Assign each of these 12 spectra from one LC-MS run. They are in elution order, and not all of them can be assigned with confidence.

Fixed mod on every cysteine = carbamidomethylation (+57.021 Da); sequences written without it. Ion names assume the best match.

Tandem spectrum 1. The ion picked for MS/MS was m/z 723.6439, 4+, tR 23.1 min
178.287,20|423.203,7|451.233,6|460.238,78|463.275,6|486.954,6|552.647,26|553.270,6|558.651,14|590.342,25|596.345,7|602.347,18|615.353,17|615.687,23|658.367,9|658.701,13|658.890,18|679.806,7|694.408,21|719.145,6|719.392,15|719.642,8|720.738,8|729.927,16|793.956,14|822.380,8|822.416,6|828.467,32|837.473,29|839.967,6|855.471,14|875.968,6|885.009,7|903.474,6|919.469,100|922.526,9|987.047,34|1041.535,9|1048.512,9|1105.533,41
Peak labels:
423.203 y3 +TM[Oxidation]R
822.416 y7
919.469 y8 +P
460.238 y8++
1048.512 y9 +E
1105.533 y10 +G
553.270 y10++
602.347 b12++
658.890 b13++ +I
694.408 b14++ +A
463.275 b14+++
729.927 b15++ +A
486.954 b15+++
793.956 b16++ +Q
837.473 b17++ +S
558.651 b17+++
596.345 b18+++ +I
922.526 b19++ +G
615.353 b19+++
987.047 b20++ +E
658.367 b20+++
855.471 y8-CH4SO
451.233 y8-H2O++
1041.535 y10-CH4SO
828.467 b17-H2O++
885.009 b18-H2O++
719.145 parent-H2O++++
719.392 parent-NH3++++
615.687 b19+++ iso1
658.701 b20+++ iso1
719.642 parent-NH3++++ iso1
Top hit: GHIINKGE[Methyl]AIGVIAAQSIGEPGTQLTM[Oxidation]R, probability 30% or GHIINK[Methyl]GEAIGVIAAQSIGEPGTQLTM[Oxidation]R, probability 5%
Localization is not certain.
Neutral mass: 2890.546 Da

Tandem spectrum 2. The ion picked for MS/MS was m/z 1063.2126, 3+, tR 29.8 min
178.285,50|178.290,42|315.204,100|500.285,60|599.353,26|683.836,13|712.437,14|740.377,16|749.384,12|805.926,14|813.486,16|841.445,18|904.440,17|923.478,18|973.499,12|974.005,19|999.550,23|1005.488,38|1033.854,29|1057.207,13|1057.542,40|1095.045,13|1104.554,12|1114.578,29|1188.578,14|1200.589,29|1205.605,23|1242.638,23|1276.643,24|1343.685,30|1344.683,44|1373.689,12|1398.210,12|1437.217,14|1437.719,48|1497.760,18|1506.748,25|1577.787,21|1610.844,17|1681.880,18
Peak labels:
315.204 y3 +PAK
500.285 y5 +GQ
599.353 y6 +V
712.437 y7 +L
813.486 y8 +T
999.550 y10 +GE
1114.578 y11 +D
1242.638 y12 +Q
1343.685 y13 +T
1506.748 y14 +Y
1577.787 y15 +A
1200.589 b11
1497.760 b14 +PSI
749.384 b14++
1610.844 b15 +I
805.926 b15++
1681.880 b16 +A
841.445 b16++
973.499 b18++ +YT
1095.045 b20++ +QD
1344.683 b25++
1437.217 b27++ +GQ
683.836 b13-H2O++
740.377 b14-H2O++
1057.207 parent-H2O+++
1057.542 parent-NH3+++
974.005 b18++ iso1
Top hit: VLE[Methyl]NAEGDRTTPSIIAYTQDGETLVGQPAK, probability 15% or VLENAE[Methyl]GDRTTPSIIAYTQDGETLVGQPAK, probability 15% or VLENAEGDR[Methyl]TTPSIIAYTQDGETLVGQPAK, probability 5% or VLENAEGD[Methyl]RTTPSIIAYTQDGETLVGQPAK, probability 5%
Localization is not certain.
Neutral mass: 3186.616 Da

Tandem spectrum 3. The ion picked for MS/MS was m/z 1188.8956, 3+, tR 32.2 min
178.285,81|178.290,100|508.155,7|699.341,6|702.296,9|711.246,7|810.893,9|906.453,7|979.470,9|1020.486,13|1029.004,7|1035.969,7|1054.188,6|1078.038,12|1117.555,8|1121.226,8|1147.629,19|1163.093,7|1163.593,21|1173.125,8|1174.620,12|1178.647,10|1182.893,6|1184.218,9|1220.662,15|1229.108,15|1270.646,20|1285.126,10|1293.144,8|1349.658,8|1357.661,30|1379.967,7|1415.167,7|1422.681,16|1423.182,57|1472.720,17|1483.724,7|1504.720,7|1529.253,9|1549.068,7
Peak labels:
1483.724 y14
810.893 y15++ +H
979.470 y18++ +EAH
1029.004 y19++ +V
1163.593 y22++ +GLV
1229.108 y23++ +M
1293.144 y24++ +Q
1357.661 y25++ +E
1423.182 y26++ +M
1472.720 y27++ +V
1529.253 y28++ +L
508.155 b4
1020.486 y19-NH3++
702.296 b6-H2O
1182.893 parent-H2O+++
Top hit: SEMCLVMEQMGLVVEAHHHEVATAGQN[Deamidated]EVATR, probability 50% or SEMCLVMEQMGLVVEAHHHEVATAGQ[Deamidated]NEVATR, probability 20%
Localization is not certain.
Neutral mass: 3563.665 Da

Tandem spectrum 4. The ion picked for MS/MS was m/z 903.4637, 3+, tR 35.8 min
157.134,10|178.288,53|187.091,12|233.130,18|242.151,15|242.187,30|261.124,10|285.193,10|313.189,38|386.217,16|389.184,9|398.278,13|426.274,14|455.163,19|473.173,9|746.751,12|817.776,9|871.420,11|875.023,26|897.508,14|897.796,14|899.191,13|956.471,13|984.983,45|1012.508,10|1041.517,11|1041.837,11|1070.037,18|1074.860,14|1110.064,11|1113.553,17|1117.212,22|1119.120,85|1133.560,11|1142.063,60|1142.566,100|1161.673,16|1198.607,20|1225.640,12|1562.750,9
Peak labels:
386.217 y4
871.420 y16++
956.471 y18++ +GL
984.983 y19++ +G
1041.517 y20++ +I
1070.037 y21++ +G
1113.553 y22++ +S
1142.063 y23++ +G
1198.607 y24++ +I
242.151 b3 +IGA
313.189 b4 +A
426.274 b5 +I
1110.064 y23-CH4SO++
1133.560 y23-NH3++
285.193 a4
398.278 a5
897.796 parent-NH3+++
1142.566 y23++ iso1
Top hit: IGAAIGSGIGGLGLIEENHTSLM[Oxidation]N[Deamidated]GGPR, probability 80% or IGAAIGSGIGGLGLIEEN[Deamidated]HTSLM[Oxidation]NGGPR, probability 10%
Localization is not certain.
Protein's organism: Escherichia coli
Neutral mass: 2707.369 Da

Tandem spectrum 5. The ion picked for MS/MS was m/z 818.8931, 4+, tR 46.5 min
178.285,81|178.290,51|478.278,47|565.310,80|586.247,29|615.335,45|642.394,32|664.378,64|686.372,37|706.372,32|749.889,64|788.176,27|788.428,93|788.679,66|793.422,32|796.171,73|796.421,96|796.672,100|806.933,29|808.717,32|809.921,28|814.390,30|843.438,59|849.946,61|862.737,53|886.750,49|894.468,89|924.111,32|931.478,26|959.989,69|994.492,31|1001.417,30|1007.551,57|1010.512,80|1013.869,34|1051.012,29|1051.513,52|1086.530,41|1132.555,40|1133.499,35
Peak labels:
478.278 y4
565.310 y5 +S
664.378 y6 +V
793.422 y7 +E
894.468 y8 +T
1007.551 y9 +I
843.438 y15++
1051.012 y18++ +NWD
1086.530 y19++ +A
586.247 b6
1001.417 b11
814.390 parent-NH3++++
1051.513 y18++ iso1
Top hit: GDGEQVAGGETVANWDPHTM[Oxidation]PVITEVSGFVR isolated at M+1, probability 40%
Neutral mass: 3271.543 Da (M+1 peak)

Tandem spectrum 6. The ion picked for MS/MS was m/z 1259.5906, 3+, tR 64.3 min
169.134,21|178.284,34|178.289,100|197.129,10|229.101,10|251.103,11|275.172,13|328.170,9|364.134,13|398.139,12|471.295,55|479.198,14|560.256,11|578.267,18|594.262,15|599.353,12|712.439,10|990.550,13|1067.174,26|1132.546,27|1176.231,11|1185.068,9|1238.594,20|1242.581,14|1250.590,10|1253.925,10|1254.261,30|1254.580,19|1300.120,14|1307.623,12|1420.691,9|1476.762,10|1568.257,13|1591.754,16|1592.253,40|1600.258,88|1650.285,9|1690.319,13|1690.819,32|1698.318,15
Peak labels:
275.172 y3 +GAK
471.295 y5 +PV
599.353 y6 +Q
712.439 y7 +I
990.550 y9 +FM
1185.068 y22++
1242.581 y23++ +N[Deamidated]
1600.258 y29++
1698.318 y31++ +PV
1132.546 y31+++
1176.231 y32+++ +M
251.103 b2 +YS
479.198 b4 +MP
578.267 b5 +V
1568.257 y29-CH4SO++
364.134 b3-H2O
560.256 b5-H2O
1253.925 parent-NH3+++
328.170 internal MPV
1254.261 parent-NH3+++ iso1
Top hit: YSMPVPMM[Oxidation]NIIN[Deamidated]GGEHADNNVDIQEFMIQPVGAK, probability 50% or YSMPVPM[Oxidation]MNIIN[Deamidated]GGEHADNNVDIQEFMIQPVGAK, probability 35%
Localization is not certain.
Protein's organism: Escherichia coli
Neutral mass: 3775.750 Da

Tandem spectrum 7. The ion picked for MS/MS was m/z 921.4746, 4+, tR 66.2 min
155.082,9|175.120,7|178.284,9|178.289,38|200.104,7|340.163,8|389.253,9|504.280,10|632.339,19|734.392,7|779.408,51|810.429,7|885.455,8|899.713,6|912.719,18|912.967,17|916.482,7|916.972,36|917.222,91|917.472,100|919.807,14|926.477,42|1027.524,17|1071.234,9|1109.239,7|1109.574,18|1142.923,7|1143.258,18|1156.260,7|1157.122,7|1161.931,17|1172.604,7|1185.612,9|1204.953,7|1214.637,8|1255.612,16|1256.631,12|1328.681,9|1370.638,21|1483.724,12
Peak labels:
175.120 y1 +R
389.253 y3 +TI
504.280 y4 +D
632.339 y5 +Q
779.408 y6 +F
926.477 y7 +F
1027.524 y8 +T
1255.612 y11 +GGN
1370.638 y12 +D
1483.724 y13 +I
912.967 y16++ +DII
1109.239 y30+++
1142.923 y31+++ +T
1161.931 y32+++ +G
1185.612 y33+++ +A
200.104 b3 +AGA
1157.122 b23++
1214.637 b24++ +D
1328.681 b27++ +GGN
919.807 b28+++ +T
340.163 b5-H2O
916.972 parent-H2O++++
917.222 parent-NH3++++
917.472 parent-NH3++++ iso1
1109.574 y30+++ iso1
1143.258 y31+++ iso1
Top hit: AGAGTDAAIDSLKPYLD[Methyl]KGDIIIDGGNTFFQDTIR, probability 10% or AGAGTDAAIDSLKPYLDKGD[Methyl]IIIDGGNTFFQDTIR, probability 5% or AGAGTD[Methyl]AAIDSLKPYLDKGDIIIDGGNTFFQDTIR, probability 5% or AGAGTDAAID[Methyl]SLKPYLDKGDIIIDGGNTFFQDTIR, probability 5%
Localization is not certain.
Neutral mass: 3681.869 Da

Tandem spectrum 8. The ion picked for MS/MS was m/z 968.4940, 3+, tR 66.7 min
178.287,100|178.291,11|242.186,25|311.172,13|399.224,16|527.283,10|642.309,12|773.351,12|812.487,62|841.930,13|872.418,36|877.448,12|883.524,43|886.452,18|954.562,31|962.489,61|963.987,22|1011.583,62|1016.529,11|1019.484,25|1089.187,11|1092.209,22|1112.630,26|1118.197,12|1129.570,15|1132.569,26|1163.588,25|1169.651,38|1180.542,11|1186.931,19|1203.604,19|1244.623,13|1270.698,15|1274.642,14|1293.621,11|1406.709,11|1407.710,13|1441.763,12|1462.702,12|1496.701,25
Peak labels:
812.487 y8
883.524 y9 +A
954.562 y10 +A
1011.583 y11 +G
1112.630 y12 +T
1169.651 y13 +G
1270.698 y14 +T
1441.763 y17 +GGG
886.452 y21++
1016.529 y23++ +FI
399.224 b4
527.283 b6 +GA
642.309 b7 +D
773.351 b8 +M
872.418 b9 +V
1019.484 b10 +F
1132.569 b11 +I
1203.604 b12 +A
1274.642 b13 +A
1462.702 b15 +GM
841.930 y20-H2O++
877.448 y21-H2O++
1244.623 y28-NH3++
1407.710 y31-H2O++
962.489 parent-H2O+++
Top hit: AALE[Methyl]GADMVFIAAGMGGGTGTGAAPVVAEVAK, probability 85%
Modifications: methylation on E4
Explained intensity: 65%
Protein's organism: Escherichia coli
Neutral mass: 2902.460 Da

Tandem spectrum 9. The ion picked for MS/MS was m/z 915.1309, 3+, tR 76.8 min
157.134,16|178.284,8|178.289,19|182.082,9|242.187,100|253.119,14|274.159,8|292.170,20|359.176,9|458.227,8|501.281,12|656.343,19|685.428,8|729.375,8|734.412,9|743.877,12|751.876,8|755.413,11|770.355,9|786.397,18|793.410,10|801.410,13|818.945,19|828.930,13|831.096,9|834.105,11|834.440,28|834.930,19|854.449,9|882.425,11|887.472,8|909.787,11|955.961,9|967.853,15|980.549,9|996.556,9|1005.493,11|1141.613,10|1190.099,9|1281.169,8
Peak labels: none made
Top hit: none found
Neutral mass: 2742.371 Da

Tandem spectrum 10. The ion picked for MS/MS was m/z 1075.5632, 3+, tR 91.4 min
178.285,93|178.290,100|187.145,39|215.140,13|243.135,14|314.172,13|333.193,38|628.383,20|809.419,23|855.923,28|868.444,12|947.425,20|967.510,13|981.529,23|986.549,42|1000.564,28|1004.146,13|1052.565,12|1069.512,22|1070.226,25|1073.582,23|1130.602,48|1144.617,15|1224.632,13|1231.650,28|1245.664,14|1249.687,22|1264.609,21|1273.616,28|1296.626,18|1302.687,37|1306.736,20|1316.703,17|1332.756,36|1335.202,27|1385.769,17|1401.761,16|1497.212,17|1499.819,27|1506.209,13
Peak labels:
333.193 y2 +WK
628.383 y5 +PVV
986.549 y8 +PFN
1073.582 y9 +S
1130.602 y10 +G
1231.650 y11 +T
1302.687 y12 +A
1401.761 y13 +V
243.135 b2 +VE[Methyl]
314.172 b3 +A
868.444 b8
981.529 b9 +I
1052.565 b10 +A
215.140 a2
Top hit: VE[Methyl]ATPQDIIAWTEGNALVATGSPFNPVVWK, probability 40%
Neutral mass: 3223.668 Da

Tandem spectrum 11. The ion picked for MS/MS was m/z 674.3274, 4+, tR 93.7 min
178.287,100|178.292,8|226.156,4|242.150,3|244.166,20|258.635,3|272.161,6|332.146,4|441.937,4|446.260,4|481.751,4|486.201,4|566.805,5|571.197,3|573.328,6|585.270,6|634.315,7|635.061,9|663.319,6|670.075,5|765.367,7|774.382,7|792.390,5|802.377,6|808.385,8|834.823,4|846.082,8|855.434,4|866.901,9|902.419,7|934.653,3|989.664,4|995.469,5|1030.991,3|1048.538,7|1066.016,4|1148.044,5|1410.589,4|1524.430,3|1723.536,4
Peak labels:
244.166 y2 +PK
573.328 y5 +TDL
866.901 y15++
902.419 y16++ +A
995.469 y18++ +SV
1030.991 y19++ +A
1148.044 y21++ +YA
272.161 b3 +SAL
634.315 b6 +QYA
792.390 b8 +AS
226.156 y2-H2O
774.382 b8-H2O
670.075 parent-NH3++++
242.150 internal AGL
Top hit: SALQYAASVAGLMITTECMVTDLPK with an aluminium ion in place of three protons (+23.958 Da) (unlocalised), probability 40%
Neutral mass: 2693.280 Da

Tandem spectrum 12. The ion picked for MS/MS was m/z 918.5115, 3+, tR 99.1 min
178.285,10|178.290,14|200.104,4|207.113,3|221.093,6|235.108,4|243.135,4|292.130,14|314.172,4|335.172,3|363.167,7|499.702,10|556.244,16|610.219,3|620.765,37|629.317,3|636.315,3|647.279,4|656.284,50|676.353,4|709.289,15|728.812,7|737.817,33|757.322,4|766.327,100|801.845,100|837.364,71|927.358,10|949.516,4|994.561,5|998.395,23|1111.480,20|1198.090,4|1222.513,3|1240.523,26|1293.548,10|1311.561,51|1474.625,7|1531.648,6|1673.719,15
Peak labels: none made
Top hit: no confident match
Neutral mass: 2752.513 Da

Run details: Species sampled: Escherichia coli. Proteolytic enzyme: trypsin. Instrument and fragmentation method: Orbitrap Fusion Lumos, HCD.